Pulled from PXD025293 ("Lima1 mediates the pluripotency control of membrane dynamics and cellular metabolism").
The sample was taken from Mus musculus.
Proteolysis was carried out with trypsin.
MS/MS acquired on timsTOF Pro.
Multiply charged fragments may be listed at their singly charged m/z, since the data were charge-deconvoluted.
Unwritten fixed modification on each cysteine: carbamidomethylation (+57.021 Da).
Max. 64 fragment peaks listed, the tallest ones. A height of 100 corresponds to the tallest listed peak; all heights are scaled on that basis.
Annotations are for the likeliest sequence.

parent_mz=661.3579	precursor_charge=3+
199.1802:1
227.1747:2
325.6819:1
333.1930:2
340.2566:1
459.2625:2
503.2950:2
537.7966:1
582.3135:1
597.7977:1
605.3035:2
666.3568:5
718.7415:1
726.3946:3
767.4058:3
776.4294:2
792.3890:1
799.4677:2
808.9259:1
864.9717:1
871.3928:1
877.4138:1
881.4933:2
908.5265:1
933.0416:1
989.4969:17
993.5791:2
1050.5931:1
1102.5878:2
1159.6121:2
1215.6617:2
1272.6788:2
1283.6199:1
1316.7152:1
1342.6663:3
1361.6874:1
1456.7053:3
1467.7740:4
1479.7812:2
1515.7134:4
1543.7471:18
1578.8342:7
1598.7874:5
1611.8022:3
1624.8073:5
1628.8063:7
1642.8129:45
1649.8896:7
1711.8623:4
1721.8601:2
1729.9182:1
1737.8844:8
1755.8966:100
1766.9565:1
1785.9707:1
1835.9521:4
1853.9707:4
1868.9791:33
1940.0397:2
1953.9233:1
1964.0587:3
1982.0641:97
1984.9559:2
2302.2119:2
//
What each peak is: 333.1930 (y2 +WK) | 503.2950 (y4 +VA) | 666.3568 (y5 +Y) | 767.4058 (y6 +T) | 993.5791 (y8 +IL) | 1342.6663 (y11 +PVD(+37.95)) | 1456.7053 (y12 +N) | 1543.7471 (y13 +S) | 1642.8129 (y14 +V) | 1755.8966 (y15 +I) | 1868.9791 (y16 +L) | 227.1747 (b2 +LL) | 340.2566 (b3 +I) | 989.4969 (b9) | 1102.5878 (b10 +I) | 1215.6617 (b11 +L) | 1316.7152 (b12 +T) | 1479.7812 (b13 +Y) | 1578.8342 (b14 +V) | 1649.8896 (b15 +A) | 1835.9521 (b16 +W) | 1624.8073 (y14-18) | 1737.8844 (y15-18) | 199.1802 (a2) | 1982.0641 (prec)
Call: LLIVSNPVDILTYVAWK with a calcium ion in place of two protons (+37.947 Da) (unlocalised)
How sure: 90%
Also possible: none in contention